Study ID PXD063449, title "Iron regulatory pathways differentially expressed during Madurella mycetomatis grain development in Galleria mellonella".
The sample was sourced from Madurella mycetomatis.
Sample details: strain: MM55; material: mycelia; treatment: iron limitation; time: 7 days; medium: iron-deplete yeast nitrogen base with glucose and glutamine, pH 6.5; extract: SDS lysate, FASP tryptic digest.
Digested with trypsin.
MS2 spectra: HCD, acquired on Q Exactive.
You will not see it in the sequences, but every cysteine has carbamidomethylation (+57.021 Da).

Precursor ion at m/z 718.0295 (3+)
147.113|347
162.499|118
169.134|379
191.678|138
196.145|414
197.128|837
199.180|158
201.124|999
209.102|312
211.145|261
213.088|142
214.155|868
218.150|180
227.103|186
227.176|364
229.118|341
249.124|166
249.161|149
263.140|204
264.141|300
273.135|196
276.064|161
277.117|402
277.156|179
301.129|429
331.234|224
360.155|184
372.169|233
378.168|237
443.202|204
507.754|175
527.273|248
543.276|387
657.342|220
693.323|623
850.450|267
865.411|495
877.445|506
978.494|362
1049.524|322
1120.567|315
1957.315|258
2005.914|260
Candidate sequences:
- QIFETIYHAALTASCDLAK [fairly confident, 90%]
PTMs: only the fixed ones; Theoretical neutral mass: 2151.0670 Da; Share of listed intensity explained: 65%; Bonds covered: 8 of 18; Protein match: Ribonucleoside-diphosphate reductase (MMYC01_201209, A0A175WI11); Species: Madurella mycetomatis; Measured neutral mass: 2151.067 Da
Ion assignments:
201.124  y2-NH3
214.155  a2
693.323  y6
877.445  b7-H2O
865.411  y8
301.129  internal YH
277.117  internal FE
543.276  b9-H2O 2+
978.494  y9
147.113  y1
229.118  internal DL
1049.524  y10
1120.567  y11
209.102  internal HA
378.168  internal FET
372.169  internal YHA
331.234  y3
443.202  internal YHAA
273.135  internal YH-CO
360.155  internal FET-H2O
218.150  y2
277.156  internal IY
507.754  b8-H2O 2+
249.124  internal FE-CO
276.064  internal CD
249.161  internal IY-CO